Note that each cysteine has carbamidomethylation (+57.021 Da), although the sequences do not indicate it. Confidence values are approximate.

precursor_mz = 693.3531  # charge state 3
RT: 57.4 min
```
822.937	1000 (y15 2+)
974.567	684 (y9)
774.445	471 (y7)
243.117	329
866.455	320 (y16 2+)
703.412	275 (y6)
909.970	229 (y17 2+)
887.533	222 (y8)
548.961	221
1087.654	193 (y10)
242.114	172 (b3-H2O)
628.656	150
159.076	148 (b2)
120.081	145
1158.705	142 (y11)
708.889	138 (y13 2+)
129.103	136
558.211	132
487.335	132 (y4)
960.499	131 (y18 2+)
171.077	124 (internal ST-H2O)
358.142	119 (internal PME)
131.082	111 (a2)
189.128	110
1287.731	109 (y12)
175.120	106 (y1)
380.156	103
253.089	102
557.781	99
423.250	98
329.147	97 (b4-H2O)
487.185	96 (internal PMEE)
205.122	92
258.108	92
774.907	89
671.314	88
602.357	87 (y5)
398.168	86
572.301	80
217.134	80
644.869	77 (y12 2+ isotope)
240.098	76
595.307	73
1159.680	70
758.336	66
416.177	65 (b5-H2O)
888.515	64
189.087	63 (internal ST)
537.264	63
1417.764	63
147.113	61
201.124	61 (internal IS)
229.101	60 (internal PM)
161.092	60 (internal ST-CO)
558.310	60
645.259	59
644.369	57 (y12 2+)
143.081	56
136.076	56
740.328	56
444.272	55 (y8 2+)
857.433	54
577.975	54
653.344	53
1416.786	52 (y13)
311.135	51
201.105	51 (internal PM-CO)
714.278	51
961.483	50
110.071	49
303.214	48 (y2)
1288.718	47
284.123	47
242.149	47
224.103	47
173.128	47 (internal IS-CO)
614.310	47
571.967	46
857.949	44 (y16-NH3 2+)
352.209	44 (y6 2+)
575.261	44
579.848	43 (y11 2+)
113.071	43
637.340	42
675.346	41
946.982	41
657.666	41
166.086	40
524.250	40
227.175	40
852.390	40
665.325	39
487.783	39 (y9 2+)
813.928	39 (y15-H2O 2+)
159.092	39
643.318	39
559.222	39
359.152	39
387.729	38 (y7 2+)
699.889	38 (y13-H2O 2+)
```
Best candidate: ASTSSPMEEAISLATDALKR - 0.99
Molecular formula: C86H148N24O33S | Calculated mass: 2077.0361 Da | Precursor error: +0.6 ppm | Matched intensity: 59% | Cleavages seen: 16 of 19 | Observed mass: 2077.037 Da

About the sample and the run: Conditions of this sample: run type: standard. Ion dissociation was performed by HCD. No biological sample was used; the peptides were synthesised.